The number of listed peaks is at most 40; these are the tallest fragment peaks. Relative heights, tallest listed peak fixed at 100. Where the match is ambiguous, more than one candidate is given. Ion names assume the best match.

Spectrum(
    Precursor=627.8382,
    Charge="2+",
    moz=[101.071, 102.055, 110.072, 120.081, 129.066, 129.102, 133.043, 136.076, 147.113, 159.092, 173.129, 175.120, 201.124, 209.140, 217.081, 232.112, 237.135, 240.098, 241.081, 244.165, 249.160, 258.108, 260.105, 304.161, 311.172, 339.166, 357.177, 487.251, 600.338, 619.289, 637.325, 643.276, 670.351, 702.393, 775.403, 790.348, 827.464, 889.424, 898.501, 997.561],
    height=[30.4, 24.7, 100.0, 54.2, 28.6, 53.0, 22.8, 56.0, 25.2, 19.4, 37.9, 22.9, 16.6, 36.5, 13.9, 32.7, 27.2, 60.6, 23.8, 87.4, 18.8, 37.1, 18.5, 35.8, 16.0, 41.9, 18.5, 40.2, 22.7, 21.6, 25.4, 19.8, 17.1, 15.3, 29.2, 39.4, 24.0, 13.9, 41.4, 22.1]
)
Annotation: {"147.113": "y1", "244.165": "y2", "487.251": "y5", "600.338": "y6", "827.464": "y8", "898.501": "y9", "997.561": "y10", "258.108": "b2", "357.177": "b3", "129.102": "y1-H2O", "240.098": "b2-H2O", "241.081": "b2-NH3", "339.166": "b3-H2O", "637.325": "b6-H2O", "102.055": "a1", "101.071": "imm Q"}
Interpretation: EQVANLIGADPK
ID confidence: near certain, 99%
PTMs: none
Monoisotopic mass: 1253.6616 Da
Explained intensity: 45%
Bonds covered: 7 of 11
Protein match: cysteine desulfurase (NEMVEDRAFT_v1g174585, A7SUT0)
Position in protein: 40-51

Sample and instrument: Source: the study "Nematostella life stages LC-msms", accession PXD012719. Species sampled: Nematostella vectensis. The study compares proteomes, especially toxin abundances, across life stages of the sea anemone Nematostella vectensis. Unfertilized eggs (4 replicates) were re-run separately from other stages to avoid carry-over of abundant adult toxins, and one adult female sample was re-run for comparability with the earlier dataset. Digestion protease: trypsin. Note that the instrument was Q Exactive. Fragments with a clear isotope pattern were recalculated as singly charged ions.